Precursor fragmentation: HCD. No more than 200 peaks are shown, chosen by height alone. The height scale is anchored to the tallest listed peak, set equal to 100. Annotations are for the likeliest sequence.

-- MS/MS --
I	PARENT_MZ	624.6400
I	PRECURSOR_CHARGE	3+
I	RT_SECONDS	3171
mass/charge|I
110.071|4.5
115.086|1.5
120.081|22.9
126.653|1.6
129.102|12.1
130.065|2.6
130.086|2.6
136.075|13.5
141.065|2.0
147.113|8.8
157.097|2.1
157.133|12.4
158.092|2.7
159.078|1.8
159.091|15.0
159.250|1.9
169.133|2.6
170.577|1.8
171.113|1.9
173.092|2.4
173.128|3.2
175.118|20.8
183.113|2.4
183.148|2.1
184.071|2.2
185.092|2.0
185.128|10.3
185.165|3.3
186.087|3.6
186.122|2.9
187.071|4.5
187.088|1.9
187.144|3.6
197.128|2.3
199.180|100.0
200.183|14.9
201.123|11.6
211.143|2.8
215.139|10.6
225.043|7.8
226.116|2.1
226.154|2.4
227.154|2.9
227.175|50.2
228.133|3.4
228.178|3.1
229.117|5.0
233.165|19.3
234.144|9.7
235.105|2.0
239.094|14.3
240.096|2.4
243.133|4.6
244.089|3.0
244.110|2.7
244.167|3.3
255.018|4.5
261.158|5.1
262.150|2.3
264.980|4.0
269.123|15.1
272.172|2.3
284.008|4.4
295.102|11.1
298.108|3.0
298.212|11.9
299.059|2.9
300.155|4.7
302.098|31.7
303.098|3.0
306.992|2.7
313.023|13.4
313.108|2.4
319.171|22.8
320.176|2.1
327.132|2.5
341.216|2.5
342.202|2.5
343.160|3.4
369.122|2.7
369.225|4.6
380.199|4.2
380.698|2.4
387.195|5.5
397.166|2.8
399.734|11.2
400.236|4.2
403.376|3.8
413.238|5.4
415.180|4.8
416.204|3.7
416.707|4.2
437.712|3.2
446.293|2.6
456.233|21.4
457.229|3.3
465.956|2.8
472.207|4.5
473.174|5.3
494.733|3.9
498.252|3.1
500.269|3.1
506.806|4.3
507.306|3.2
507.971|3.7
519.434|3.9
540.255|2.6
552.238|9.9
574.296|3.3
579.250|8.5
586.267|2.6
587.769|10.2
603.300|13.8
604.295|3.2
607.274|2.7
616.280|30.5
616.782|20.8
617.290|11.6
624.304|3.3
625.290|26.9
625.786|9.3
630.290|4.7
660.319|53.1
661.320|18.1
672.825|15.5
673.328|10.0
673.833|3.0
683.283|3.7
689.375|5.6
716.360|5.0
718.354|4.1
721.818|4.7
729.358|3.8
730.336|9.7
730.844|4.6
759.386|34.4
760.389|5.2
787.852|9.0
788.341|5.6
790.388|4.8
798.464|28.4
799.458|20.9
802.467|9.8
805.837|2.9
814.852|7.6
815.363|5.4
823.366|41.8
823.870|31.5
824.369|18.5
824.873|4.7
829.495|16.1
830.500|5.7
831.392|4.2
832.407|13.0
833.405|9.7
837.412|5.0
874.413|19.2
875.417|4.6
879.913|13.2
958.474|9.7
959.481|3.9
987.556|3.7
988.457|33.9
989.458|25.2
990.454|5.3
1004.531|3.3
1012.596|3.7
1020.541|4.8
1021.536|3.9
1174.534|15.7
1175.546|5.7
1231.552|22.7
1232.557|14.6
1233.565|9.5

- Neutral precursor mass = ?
  1870.898 Da. Working: subtract the proton mass 1.00728 from the m/z, then multiply by 3.

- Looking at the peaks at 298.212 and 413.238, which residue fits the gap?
  The step is 115.026; aspartate (D) has residue mass 115.027 and matches it.

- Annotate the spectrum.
  m/z 110.07: immonium H
m/z 120.08: immonium F
m/z 129.10: internal VG-CO
m/z 157.10: internal VG
m/z 157.13: internal LA-CO
m/z 158.09: y_1-NH3
m/z 159.08: internal AD-CO
m/z 159.09: immonium W
m/z 171.11: internal LG
m/z 175.12: y_1
m/z 185.13: internal LA
m/z 187.07: internal AD
m/z 199.18: a_2
m/z 200.18: a_2 isotope
m/z 201.12: internal DL-CO
m/z 227.18: b_2
m/z 228.18: b_2 isotope
m/z 229.12: internal DL
m/z 262.15: y_2
m/z 298.21: b_3
m/z 300.16: internal LAD
m/z 302.10: internal ADD
m/z 303.10: internal ADD isotope
m/z 319.17: y_3
m/z 320.18: y_3 isotope
m/z 380.20: y_7^2
m/z 380.70: y_7^2 isotope
m/z 413.24: b_4
m/z 415.18: internal LADD
m/z 437.71: y_8^2
m/z 456.23: y_4
m/z 473.17: internal GWND
m/z 494.73: y_9^2
m/z 586.27: y_5-NH3
m/z 587.77: y_10^2
m/z 603.30: y_5
m/z 607.27: y_11-H2O^2
m/z 616.28: y_11^2
m/z 616.78: y_11^2 isotope
m/z 660.32: y_6
m/z 661.32: y_6 isotope
m/z 672.83: y_12^2
m/z 673.33: y_12^2 isotope
m/z 673.83: y_12^2 2nd isotope
m/z 721.82: y_13-NH3^2
m/z 730.34: y_13^2
m/z 730.84: y_13^2 isotope
m/z 759.39: y_7
m/z 760.39: y_7 isotope
m/z 787.85: y_14^2
m/z 814.85: y_15-NH3^2
m/z 823.37: y_15^2
m/z 823.87: y_15^2 isotope
m/z 824.37: y_15^2 2nd isotope
m/z 824.87: y_15^2 3rd isotope
m/z 874.41: y_8
m/z 875.42: y_8 isotope
m/z 879.91: y_16^2
m/z 988.46: y_9
m/z 989.46: y_9 isotope
m/z 990.45: y_9 2nd isotope
m/z 1174.53: y_10
m/z 1175.55: y_10 isotope
m/z 1231.55: y_11
m/z 1232.56: y_11 isotope
m/z 1233.57: y_11 2nd isotope

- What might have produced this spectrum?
  LLADDLGWNDVGFHGSR (confident)

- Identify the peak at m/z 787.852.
  The ion y_14^2 gives the peak at m/z 787.852; it corresponds to the last 14 residues (DDLGWNDVGFHGSR), charge 2+.